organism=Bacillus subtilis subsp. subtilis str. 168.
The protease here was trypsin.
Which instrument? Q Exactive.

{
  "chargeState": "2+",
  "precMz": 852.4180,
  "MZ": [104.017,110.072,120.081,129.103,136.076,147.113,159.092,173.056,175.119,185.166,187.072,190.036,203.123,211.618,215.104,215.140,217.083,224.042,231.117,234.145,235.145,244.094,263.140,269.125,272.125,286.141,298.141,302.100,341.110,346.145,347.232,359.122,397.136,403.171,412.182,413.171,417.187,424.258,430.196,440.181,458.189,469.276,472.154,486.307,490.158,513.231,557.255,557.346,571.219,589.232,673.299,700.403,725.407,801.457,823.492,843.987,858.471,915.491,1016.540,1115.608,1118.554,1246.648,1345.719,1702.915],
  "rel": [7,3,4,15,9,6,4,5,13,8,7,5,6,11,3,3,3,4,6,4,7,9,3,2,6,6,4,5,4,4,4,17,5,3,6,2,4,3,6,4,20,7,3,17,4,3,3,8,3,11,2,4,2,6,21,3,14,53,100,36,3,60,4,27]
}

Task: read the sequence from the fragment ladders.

In neutral form, the 2+ precursor at m/z 852.4180 has a mass of 1702.821 Da.

y series, C-terminal residue first, counted from water plus a proton (19.018):
y1 175.119: +156.101 = R
y 486.307: +311.188 = a stretch of undetermined residues
y 557.346: +71.039 = A
y 700.403: +143.057 = E(+14.02)
y 801.457: +101.054 = T
y 858.471: +57.014 = G
y 915.491: +57.020 = G
y 1016.540: +101.049 = T
y 1115.608: +99.068 = V
y 1246.648: +131.040 = M
y 1345.719: +99.071 = V
MH+ - last y ion: 358.11 = a stretch of undetermined residues

From the N-terminus, the b series, with one proton (1.007) as its origin:
b2 173.056: +172.049 = a gap that may be D + G (this step gives no order)
b3 244.094: +71.038 = A
b4 359.122: +115.028 = D
b5 458.189: +99.067 = V
b6 589.232: +131.043 = M

These steps get as far as [gap 172.049]ADVMVTGGTE[Methyl]A[gap 311.188]R, leaving the gaps open.

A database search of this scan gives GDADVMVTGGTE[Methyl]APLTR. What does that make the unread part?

- GD: calculated 172.048, observed 172.049
- PLT: calculated 311.185, observed 311.188
Its calculated mass is 1702.820 Da, and the precursor gives 1702.821.

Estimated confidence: 0.90
Identified fragments: y10 (1016.540); y12 (1246.648); y9 (915.491); y11 (1115.608); b5 (458.189); y4 (486.307); b4 (359.122); y8 (858.471); y1 (175.119); b6 (589.232); b3 (244.094); y5 (557.346); y4-NH3 (469.276); int. DA (187.072); int. ADV (286.141); int. VM-CO (203.123); a5 (430.196); int. VM (231.117); y7 (801.457); int. DAD (302.100); b2 (173.056); y13 (1345.719); b5-H2O (440.181); y6 (700.403); b4-H2O (341.110); int. DVM (346.145); int. DV (215.104); int. LT (215.140); b6-H2O (571.219)